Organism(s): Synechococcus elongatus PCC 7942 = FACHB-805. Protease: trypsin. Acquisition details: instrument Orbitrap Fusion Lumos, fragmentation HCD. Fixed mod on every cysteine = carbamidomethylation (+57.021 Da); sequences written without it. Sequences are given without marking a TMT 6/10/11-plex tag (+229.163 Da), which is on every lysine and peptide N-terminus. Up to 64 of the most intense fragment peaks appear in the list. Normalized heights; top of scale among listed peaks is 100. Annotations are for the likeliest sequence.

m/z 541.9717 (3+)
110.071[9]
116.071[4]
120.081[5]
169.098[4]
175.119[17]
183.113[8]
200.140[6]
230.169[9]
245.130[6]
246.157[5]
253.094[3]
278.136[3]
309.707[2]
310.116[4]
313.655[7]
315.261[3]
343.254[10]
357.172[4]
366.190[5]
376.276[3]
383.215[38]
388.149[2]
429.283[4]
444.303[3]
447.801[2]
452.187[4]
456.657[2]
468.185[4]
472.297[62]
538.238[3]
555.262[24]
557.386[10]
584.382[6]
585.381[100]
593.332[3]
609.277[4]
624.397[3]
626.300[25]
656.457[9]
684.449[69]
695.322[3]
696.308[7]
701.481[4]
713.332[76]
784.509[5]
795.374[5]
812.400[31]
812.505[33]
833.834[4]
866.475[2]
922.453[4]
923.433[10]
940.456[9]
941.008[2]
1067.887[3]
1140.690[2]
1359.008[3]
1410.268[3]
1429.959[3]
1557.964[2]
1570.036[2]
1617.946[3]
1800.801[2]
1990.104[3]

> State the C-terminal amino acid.
Arginine, R.

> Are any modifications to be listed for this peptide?
No, nothing to report.

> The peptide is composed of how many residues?
Residue count: 13.

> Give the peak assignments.
175.119 is y1 +R | 246.157 is y2 +A | 383.215 is y3 +H | 555.262 is y5 +GD | 278.136 is y5++ | 626.300 is y6 +A | 313.655 is y6++ | 713.332 is y7 +S | 357.172 is y7++ | 812.400 is y8 +V | 940.456 is y9 +Q | 343.254 is b1 +L | 472.297 is b2 +E | 585.381 is b3 +L | 684.449 is b4 +V | 812.505 is b5 +Q | 366.190 is y3-NH3 | 538.238 is y5-NH3 | 609.277 is y6-NH3 | 695.322 is y7-H2O | 696.308 is y7-NH3 | 795.374 is y8-NH3 | 922.453 is y9-H2O | 923.433 is y9-NH3 | 315.261 is a1 | 444.303 is a2 | 557.386 is a3 | 656.457 is a4 | 784.509 is a5 | 253.094 is int DH | 310.116 is int GDH | 110.071 is Imm-H | 230.169 is tag ion

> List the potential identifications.
1. LELVQVSAGDHAR (0.99)

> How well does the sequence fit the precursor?
Calc. m/z 541.9720, error -0.6 ppm.

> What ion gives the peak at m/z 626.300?
The peak at m/z 626.300 is y6: the last 6 residues (AGDHAR), charge 1+.